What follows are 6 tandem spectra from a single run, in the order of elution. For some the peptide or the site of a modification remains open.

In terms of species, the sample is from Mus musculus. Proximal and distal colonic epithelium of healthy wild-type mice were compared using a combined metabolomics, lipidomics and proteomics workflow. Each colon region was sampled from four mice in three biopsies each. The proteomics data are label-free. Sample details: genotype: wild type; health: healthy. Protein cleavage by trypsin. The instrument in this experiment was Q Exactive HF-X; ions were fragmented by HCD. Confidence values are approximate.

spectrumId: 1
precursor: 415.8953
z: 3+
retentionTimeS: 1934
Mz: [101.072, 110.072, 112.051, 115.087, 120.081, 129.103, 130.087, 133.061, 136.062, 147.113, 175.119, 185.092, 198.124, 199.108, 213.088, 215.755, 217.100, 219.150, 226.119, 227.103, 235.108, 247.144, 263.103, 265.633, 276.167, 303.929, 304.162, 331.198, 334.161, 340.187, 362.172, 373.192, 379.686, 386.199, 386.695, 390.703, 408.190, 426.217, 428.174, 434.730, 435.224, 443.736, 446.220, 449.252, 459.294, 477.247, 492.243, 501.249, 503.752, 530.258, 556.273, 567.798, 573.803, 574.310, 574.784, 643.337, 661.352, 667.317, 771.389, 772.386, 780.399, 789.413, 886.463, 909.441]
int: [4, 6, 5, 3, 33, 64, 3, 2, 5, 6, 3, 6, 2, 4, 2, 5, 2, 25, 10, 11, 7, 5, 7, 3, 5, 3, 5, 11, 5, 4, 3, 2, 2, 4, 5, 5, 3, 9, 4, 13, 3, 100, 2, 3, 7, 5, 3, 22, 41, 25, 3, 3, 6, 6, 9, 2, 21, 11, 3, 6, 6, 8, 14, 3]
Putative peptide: unassigned

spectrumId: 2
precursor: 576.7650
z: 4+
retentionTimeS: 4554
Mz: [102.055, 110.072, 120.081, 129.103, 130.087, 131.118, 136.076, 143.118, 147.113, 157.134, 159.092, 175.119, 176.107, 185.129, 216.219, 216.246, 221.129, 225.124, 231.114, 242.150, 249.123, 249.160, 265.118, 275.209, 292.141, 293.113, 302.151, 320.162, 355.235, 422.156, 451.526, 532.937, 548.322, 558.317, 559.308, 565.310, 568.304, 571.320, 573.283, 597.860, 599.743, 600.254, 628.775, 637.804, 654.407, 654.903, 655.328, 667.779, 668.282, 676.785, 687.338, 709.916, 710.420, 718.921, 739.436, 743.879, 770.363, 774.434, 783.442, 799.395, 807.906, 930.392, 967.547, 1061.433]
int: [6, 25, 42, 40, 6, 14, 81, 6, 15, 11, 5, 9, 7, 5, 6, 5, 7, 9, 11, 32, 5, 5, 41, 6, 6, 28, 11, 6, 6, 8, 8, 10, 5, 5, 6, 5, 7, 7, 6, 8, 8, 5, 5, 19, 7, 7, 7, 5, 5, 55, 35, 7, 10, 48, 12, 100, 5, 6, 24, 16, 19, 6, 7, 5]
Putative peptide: FTAIYDAGIPGHMC(cam)N(deam)GQWHK, fairly high, 90%
Interpreted peaks:
ion	m/z
y1+	147.113
y5+	655.328
y6+	770.363
y7+	930.392
y8+	1061.433
y9++	599.743
y11++	676.785
y11+++	451.526
b2+	249.123
b3+	320.162
y1-H2O+	129.103
y1-NH3+	130.087
b2-H2O+	231.114
b3-H2O+	302.151
a2+	221.129
int AGI	242.150
int PGH	292.141
imm. H	110.072
imm. F	120.081
imm. Y	136.076
imm. W	159.092

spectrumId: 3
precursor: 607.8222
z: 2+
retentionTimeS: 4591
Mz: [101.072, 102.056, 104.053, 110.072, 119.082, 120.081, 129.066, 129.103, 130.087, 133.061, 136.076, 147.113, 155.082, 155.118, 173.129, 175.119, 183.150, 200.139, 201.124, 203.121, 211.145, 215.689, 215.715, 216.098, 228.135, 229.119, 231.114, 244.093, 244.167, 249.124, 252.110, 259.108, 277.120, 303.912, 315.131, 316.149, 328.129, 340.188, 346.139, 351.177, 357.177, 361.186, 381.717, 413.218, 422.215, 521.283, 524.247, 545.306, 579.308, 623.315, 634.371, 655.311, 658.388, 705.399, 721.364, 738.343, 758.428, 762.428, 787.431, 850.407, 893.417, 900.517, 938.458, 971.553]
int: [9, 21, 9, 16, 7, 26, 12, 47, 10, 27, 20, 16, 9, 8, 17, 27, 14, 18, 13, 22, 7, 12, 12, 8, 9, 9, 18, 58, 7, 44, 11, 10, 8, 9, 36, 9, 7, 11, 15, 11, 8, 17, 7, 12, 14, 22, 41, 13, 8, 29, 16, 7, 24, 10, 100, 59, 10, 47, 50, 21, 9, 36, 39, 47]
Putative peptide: N(deam)QALELEQLR, medium, 65%; NQ(deam)ALELEQLR, very low, 30%
Interpreted peaks for the leading candidate:
ion	m/z
y1+	175.119
y4+	545.306
y5+	658.388
y6+	787.431
y7+	900.517
y8+	971.553
b2+	244.093
b3+	315.131
a2+	216.098
imm. Q	101.072
imm. E	102.056

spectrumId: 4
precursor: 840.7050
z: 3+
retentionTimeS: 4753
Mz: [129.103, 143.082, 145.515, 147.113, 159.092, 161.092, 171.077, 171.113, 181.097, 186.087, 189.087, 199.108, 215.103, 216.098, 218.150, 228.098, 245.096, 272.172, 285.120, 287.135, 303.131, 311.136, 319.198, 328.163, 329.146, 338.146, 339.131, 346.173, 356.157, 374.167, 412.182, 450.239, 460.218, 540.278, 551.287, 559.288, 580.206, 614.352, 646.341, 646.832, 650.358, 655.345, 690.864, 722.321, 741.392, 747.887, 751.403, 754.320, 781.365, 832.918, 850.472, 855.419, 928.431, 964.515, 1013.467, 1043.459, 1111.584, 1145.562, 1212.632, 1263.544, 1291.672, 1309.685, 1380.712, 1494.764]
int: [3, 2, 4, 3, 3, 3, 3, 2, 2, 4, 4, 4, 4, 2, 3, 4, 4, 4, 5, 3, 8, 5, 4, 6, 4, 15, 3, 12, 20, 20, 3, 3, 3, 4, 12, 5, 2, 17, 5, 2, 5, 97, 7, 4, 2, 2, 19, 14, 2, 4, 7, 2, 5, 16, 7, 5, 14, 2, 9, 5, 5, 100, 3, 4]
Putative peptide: GTWEKPGDAAPM(ox)GYDFW(diox)YQPR, very low, 30%; GTWEKPGDAAP(ox)MGYDFW(diox)YQPR, very low, 10%; another sequence or form, low, 60%
Interpreted peaks for the leading candidate:
ion	m/z
y2+	272.172
y5+	781.365
y6+	928.431
y7+	1043.459
y9+	1263.544
y11++	754.320
b10+	1013.467
y11-CH4SO++	722.321
imm. W	159.092

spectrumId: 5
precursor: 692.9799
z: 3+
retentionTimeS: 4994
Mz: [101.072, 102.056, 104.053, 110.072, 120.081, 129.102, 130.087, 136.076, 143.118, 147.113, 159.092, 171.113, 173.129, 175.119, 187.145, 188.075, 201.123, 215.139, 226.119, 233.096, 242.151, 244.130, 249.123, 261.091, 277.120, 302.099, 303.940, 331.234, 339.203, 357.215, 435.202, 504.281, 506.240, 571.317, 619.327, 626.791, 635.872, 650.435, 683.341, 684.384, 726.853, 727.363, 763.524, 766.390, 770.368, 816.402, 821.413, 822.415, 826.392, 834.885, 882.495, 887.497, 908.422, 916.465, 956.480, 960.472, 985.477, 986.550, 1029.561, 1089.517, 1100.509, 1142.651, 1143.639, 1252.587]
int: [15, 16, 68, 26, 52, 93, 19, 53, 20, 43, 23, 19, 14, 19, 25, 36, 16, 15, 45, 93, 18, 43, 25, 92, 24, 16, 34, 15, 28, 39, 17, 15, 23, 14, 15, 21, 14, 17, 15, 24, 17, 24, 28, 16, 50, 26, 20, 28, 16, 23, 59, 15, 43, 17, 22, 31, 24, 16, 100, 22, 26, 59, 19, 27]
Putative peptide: MEFESSLYEGHFLAC(cam)QK at M+1, high, 99%
Interpreted peaks:
ion	m/z
y1+	147.113
y3+	435.202
y4+	506.240
y5+	619.327
y6+	766.390
y8+	960.472
y9+	1089.517
y10+	1252.587
y10++	626.791
y11++	683.341
y12++	726.853
y13++	770.368
y14++	834.885
y15++	908.422
b2+	261.091
y1-H2O+	129.102
y1-NH3+	130.087
a2+	233.096
imm. Q	101.072
imm. E	102.056
imm. M	104.053
imm. H	110.072
imm. F	120.081
imm. Y	136.076

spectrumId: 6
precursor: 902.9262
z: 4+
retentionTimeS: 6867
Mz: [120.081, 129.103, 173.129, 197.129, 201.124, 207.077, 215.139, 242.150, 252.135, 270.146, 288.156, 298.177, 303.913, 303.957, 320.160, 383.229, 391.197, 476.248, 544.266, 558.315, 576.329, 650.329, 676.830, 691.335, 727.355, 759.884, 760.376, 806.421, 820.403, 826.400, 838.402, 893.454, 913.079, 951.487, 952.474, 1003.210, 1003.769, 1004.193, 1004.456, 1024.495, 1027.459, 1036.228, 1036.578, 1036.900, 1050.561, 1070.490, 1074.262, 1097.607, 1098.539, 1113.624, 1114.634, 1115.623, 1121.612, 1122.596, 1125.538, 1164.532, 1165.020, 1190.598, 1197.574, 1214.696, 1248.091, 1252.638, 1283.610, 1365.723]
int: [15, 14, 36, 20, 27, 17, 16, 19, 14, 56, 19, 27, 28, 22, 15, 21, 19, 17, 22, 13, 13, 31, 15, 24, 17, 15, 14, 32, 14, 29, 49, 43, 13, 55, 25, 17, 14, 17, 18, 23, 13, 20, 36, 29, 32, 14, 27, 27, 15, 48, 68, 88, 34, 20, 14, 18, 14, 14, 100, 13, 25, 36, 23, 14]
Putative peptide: ISSIQATTAAGSGHP(ox)T(-h2o)SC(cam)C(cam)SAAEIMAVLFFHTMR, very low, 35%; another sequence or form, medium, 65%
Interpreted peaks:
ion	m/z
y4+	544.266
y5+	691.335
y6+	838.402
y7+	951.487
y7++	476.248
y8+	1050.561
y9+	1121.612
y10+	1252.638
y11+	1365.723
y29+++	1027.459
b2+	201.124
b3+	288.156
y6-H2O+	820.403
b3-H2O+	270.146
b4-H2O+	383.229
a2+	173.129
imm. F	120.081